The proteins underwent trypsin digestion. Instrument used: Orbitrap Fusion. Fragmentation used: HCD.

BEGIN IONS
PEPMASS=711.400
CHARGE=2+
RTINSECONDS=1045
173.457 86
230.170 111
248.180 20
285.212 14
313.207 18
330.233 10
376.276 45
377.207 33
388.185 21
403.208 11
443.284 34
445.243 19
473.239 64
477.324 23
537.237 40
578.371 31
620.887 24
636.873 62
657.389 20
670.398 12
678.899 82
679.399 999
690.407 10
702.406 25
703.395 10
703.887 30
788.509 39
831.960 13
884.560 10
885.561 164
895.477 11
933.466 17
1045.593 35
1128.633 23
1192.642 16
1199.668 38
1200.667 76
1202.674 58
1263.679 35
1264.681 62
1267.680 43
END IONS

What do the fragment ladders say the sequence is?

The precursor m/z of 711.400 at charge 2+ translates to a neutral mass of 1420.785 Da.

From the C-terminus, the y series, with water plus one proton (19.018) as its origin:
y1 376.276: +357.258 = K(+229.16)
y2 477.324: +101.048 = T
y3 578.371: +101.047 = T
y5 788.509: +210.138 = maybe L/I + P; order not shown
y6 885.561: +97.052 = P
y7 1045.593: +160.032 = C(+57.02)
Subtract the last y ion from the whole peptide (MH+): 376.20 = M(+15.99) with the terminal +229.16

Start at 1.007 (a proton) and follow the b series from the N-terminus:
b1 377.207: +376.200 = M(+15.99) with the terminal +229.16
b2 537.237: +160.030 = C(+57.02)

So far the sequence reads [+229.1629]-M[+15.9949]C[+57.0215]P<210.138>TTK[+229.1629], with masses in place of the unread parts.

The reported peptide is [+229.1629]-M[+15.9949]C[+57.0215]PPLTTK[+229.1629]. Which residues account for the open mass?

The gap of 210.138 is PL, calculated 210.137.
Its calculated mass is 1420.782 Da, and the precursor gives 1420.785.

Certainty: 99%
Annotated peaks: 376.276 -> y1 +K[+229.1629], 477.324 -> y2 +T, 578.371 -> y3 +T, 788.509 -> y5 +PL, 885.561 -> y6 +P, 443.284 -> y6(2+), 1045.593 -> y7 +C[+57.0215], 377.207 -> b1 +[+229.1629]-M[+15.9949], 537.237 -> b2 +C[+57.0215], 473.239 -> b2-CH4SO, 679.399 -> p-CH4SO(2+), 230.170 -> cleaved tag